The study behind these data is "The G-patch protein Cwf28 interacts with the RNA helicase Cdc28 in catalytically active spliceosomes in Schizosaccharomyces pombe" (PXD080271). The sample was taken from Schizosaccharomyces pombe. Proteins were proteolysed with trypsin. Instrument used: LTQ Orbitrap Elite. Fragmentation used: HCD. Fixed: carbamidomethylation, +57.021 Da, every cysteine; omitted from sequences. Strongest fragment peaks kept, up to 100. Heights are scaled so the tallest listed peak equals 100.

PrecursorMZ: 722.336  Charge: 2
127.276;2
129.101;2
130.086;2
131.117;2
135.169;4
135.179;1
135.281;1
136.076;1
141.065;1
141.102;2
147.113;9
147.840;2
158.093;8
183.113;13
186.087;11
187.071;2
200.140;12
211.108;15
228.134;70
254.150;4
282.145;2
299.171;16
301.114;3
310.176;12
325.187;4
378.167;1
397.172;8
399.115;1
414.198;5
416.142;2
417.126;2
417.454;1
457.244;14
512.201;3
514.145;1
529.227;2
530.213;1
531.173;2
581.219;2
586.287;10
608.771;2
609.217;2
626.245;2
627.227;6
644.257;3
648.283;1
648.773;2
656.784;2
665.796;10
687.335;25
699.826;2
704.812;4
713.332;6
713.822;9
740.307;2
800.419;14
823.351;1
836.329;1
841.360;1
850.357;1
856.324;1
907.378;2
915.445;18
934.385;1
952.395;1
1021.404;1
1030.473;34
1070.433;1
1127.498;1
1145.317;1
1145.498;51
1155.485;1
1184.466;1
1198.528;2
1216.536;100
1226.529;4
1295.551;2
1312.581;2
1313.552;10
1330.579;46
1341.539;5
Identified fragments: y10 = 1216.536 | b2 = 228.134 | y9 = 1145.498 | y11 = 1330.579 | y8 = 1030.473 | y5 = 687.335 | y7 = 915.445 | b3 = 299.171 | b2-NH3 = 211.108 | y6 = 800.419 | y3 = 457.244 | a2 = 200.140 | y2 = 310.176 | internal NA = 186.087 | y11++ = 665.796 | y11-NH3 = 1313.552 | y4 = 586.287 | y1 = 147.113 | precursor-NH3++ = 713.822 | b4-NH3 = 397.172 | internal NA-CO = 158.093 | b6-NH3 = 627.227 | precursor-H2O++ = 713.332 | b4 = 414.198 | internal NAD = 301.114 | b5-NH3 = 512.201 | b6 = 644.257 | y11-H2O++ = 656.784 | y10-H2O = 1198.528 | b6-H2O = 626.245 | b3-NH3 = 282.145 | b5 = 529.227 | y1-H2O = 129.101 | internal AD = 187.071 | y10++ = 608.771 | y1-NH3 = 130.086 | internal ADDD = 417.126 | internal NADD = 416.142 | b7-NH3 = 740.307 | y9-H2O = 1127.498 | internal TEF = 378.167 | immonium Y = 136.076 | b8-NH3 = 841.360
Putative peptide: INADDDLTEFYK
How sure: 99%
Share of listed intensity explained: 87% | Backbone bonds with an ion: 11 of 11 | Protein's organism: Schizosaccharomyces pombe | Precursor neutral mass: 1442.657 Da | Residues whose order the peaks leave open: none